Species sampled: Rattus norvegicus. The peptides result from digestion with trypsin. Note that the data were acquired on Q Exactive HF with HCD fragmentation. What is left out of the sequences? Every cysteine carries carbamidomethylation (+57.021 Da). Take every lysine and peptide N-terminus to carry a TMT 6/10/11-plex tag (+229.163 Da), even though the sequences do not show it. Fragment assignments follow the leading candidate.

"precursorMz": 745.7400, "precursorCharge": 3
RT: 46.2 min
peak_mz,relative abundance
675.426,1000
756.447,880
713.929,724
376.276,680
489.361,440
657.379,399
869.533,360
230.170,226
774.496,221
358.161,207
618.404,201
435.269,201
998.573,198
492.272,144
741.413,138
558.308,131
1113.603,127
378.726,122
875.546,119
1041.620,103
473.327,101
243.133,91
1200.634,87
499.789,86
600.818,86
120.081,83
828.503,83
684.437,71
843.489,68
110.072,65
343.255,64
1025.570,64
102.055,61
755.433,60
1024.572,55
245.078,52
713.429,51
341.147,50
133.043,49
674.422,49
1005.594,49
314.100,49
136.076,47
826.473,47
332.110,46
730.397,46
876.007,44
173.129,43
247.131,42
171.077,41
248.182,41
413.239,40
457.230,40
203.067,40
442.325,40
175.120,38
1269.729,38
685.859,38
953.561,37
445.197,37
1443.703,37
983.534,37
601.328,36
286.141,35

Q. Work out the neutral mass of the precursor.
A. 2234.198 Da; that is (m/z − 1.00728) times 3.

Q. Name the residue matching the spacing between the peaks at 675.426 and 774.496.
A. Gap: 99.070 | Match: valine (V) | Residue mass: 99.068

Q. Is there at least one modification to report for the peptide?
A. No modifications to list.

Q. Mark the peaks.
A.
376.276 → y1 +K
489.361 → y2 +I
618.404 → y3 +E
675.426 → y4 +G
774.496 → y5 +V
875.546 → y6 +T
558.308 → b3 +NVD
657.379 → b4 +V
756.447 → b5 +V
869.533 → b6 +L
998.573 → b7 +E
1113.603 → b8 +D
1200.634 → b9 +S
1443.703 → b11-H2O
203.067 → int. DS
243.133 → int. LE
245.078 → int. ED
286.141 → int. VGE
314.100 → int. EDS-H2O
332.110 → int. EDS
358.161 → int. LED
413.239 → int. VDVV
445.197 → int. LEDS
457.230 → int. VLED
102.055 → imm. E
133.043 → imm. C(cam)
230.170 → whole tag

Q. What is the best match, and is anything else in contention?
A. NVDVVLEDSCTVGEIK - 99%

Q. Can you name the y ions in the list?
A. y1, y2, y3, y4, y5 and y6.

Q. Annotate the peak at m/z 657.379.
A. The ion at m/z 657.379 is b4, corresponding to the first 4 residues (NVDV), charge 1+.

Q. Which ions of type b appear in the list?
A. b3, b4, b5, b6, b7, b8 and b9.

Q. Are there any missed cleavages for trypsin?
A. Count: 0.